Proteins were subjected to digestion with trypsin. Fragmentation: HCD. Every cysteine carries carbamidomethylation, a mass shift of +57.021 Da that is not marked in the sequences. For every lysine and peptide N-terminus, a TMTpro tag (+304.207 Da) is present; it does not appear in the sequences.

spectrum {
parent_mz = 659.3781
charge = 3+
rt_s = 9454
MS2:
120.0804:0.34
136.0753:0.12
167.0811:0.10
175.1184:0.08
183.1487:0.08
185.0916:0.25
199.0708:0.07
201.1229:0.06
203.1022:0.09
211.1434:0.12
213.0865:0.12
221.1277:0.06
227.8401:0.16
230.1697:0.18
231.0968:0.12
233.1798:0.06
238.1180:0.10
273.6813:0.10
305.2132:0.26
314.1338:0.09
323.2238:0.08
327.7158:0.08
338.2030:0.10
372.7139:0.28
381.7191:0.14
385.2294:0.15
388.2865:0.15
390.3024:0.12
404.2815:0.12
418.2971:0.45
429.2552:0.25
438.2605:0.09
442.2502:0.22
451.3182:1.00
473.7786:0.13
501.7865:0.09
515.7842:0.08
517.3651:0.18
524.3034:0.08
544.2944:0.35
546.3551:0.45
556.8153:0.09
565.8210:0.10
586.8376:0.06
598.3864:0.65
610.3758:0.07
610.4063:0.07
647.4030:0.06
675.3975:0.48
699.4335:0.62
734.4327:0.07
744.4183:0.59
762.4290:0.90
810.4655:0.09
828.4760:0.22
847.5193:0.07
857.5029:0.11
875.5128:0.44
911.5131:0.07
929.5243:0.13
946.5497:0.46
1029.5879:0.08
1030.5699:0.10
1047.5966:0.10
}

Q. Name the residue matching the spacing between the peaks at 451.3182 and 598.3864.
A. The observed gap, 147.0682, agrees with the residue mass of phenylalanine (F), 147.0684.

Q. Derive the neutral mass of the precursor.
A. It comes to 1975.112 Da, via (m/z − 1.00728) × 3.

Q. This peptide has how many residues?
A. Number of residues: 12.

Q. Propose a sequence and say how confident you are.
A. LQESLATTETFK
Conf.: 0.99

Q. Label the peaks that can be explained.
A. 451.3182 y1 | 598.3864 y2 | 699.4335 y3 | 828.4760 y4 | 929.5243 y5 | 1030.5699 y6 | 515.7842 y6++ | 418.2971 b1 | 546.3551 b2 | 675.3975 b3 | 762.4290 b4 | 875.5128 b5 | 946.5497 b6 | 1047.5966 b7 | 810.4655 y4-H2O | 911.5131 y5-H2O | 744.4183 b4-H2O | 857.5029 b5-H2O | 1029.5879 b7-H2O | 390.3024 a1 | 647.4030 a3 | 734.4327 a4 | 847.5193 a5 | 185.0916 int TT-H2O | 201.1229 int SL | 203.1022 int TT | 213.0865 int TE-H2O | 231.0968 int TE | 120.0804 Imm-F | 305.2132 tag ion

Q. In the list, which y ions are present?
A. y1, y2, y3, y4, y5 and y6.